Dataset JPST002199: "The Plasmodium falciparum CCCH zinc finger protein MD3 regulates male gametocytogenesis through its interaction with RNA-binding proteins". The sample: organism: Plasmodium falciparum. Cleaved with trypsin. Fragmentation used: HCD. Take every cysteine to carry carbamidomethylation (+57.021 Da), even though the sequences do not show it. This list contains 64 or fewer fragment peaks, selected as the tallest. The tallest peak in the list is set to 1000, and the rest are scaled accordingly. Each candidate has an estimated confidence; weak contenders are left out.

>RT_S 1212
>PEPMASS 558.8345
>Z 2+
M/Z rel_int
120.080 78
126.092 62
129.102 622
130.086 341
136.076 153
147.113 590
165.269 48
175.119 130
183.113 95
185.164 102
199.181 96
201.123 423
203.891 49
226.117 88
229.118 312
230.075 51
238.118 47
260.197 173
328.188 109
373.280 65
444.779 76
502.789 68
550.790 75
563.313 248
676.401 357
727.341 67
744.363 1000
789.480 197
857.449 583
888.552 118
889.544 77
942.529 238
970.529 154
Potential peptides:
- EVVIISSNKK, probability 0.99
PTMs: none | Calculated monoisotopic mass: 1115.6550 Da | Share of listed intensity explained: 49% | Bond coverage: 5 of 9 | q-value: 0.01 | Residues the ladder does not order: E1-V2, S6-K9
What each peak is: 129.102: y1-H2O | 130.086: y1-NH3 | 147.113: y1 | 201.123: a2 | 229.118: b2 | 328.188: b3 | 444.779: y8^2+ | 563.313: y5 | 676.401: y6 | 789.480: y7 | 888.552: y8